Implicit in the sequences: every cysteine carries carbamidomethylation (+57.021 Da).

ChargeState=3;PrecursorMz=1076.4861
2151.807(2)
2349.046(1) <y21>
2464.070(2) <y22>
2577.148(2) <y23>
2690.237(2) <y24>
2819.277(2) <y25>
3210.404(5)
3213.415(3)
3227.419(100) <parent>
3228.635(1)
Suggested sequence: MNYELLDSNARPTATCTTNGWTQTHGCK
Conf.: 0.60
Also possible: other 0.40
Observed mass: 3226.436 Da

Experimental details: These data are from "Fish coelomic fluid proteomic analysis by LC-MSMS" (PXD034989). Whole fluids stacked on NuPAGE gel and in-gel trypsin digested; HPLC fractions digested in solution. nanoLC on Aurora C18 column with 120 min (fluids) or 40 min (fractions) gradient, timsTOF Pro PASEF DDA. Cleaved with trypsin. The spectra were recorded on timsTOF Pro.